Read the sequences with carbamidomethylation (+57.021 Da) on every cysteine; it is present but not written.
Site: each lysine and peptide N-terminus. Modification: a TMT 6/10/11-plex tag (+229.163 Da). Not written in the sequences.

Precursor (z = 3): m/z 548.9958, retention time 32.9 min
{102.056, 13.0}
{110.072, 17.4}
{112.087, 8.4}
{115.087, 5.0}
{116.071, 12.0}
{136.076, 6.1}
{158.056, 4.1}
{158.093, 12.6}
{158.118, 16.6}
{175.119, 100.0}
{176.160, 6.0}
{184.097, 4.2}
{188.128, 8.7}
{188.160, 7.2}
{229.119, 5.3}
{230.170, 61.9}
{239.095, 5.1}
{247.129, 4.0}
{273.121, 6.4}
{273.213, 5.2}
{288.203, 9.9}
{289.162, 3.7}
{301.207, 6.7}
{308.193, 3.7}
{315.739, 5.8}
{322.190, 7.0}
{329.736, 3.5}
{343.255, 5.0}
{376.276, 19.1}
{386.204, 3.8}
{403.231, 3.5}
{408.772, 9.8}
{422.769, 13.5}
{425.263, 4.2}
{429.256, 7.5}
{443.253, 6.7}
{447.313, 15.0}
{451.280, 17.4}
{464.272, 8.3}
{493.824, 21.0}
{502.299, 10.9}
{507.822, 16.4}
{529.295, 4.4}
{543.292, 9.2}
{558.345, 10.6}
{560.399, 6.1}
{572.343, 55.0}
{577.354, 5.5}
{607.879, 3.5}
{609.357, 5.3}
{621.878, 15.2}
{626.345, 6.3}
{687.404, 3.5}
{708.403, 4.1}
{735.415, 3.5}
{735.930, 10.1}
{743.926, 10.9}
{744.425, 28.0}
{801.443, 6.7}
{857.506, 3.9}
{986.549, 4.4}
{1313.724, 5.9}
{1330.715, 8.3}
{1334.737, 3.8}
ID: AKGEGIEVLDR
Assignment confidence: very high, 99%
Mods: only the fixed ones | Molecular formula: C66[13C]8H127N17[15N]2O22 | Mass error: +2.6 ppm | Cleavages seen: 8 of 10 | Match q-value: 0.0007 | Protein's organism: Mus musculus | Neutral mass: 1643.966 Da | Residues whose order the peaks leave open: G3-E4, L9-D10
Annotation: 175.119: y1, 230.170: whole tag, 572.343: b7 2+, 744.425: y6, 451.280: b5 2+, 507.822: b6 2+, 621.878: b8 2+, 422.769: b4 2+, 102.056: imm(E), 158.093: y1-NH3, 502.299: y4, 735.930: b10 2+, 112.087: imm(R-NH3), 301.207: b1, 801.443: y7, 273.121: y2-NH3, 229.119: int. EV, 273.213: a1, 386.204: y3-NH3, 329.736: b2 2+, 403.231: y3

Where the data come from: Material from Mus musculus was analysed. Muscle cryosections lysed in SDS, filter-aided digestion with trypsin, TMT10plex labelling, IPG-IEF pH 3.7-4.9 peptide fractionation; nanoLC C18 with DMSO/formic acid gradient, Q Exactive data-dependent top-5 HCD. Peptides were generated by digestion with trypsin. Precursors were fragmented using HCD; instrument: Q Exactive.